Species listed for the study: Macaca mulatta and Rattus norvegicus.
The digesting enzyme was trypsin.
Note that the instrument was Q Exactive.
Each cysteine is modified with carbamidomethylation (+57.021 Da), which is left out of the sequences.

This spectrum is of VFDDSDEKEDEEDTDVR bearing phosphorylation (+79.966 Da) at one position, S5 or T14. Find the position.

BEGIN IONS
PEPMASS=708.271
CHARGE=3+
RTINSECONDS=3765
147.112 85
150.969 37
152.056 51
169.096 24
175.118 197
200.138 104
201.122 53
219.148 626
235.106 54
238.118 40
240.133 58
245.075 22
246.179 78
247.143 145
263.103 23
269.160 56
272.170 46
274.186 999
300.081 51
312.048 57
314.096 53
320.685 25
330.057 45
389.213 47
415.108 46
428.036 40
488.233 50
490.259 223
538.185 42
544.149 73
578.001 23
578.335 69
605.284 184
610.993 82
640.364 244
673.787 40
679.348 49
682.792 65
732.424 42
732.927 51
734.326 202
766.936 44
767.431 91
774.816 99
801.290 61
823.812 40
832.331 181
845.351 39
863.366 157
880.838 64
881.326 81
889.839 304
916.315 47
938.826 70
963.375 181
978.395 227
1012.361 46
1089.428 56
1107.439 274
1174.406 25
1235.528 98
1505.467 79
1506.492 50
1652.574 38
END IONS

The assignment to S5 agrees with y4 at 490.259, y8 at 978.395 and y9 at 1107.439, while the assignment to T14 does not. The answer is S5, corresponding to VFDDS(+79.97)DEKEDEEDTDVR.

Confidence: confident
Explained peaks:
274.186	y2
219.148	a2
889.839	y15-H3PO4^2
1107.439	y9
978.395	y8
490.259	y4
734.326	y6
175.118	y1
605.284	y5
963.375	y16-H3PO4^2
832.331	y14-H3PO4^2
863.366	y7
247.143	b2
774.816	y13-H3PO4^2
1235.528	y10
938.826	y15^2
682.792	y11^2
1089.428	y9-H2O
235.106	internal FD-CO
389.213	y3
1012.361	y16^2
673.787	y11-H2O^2
845.351	y7-H2O
263.103	internal FD
245.075	internal DE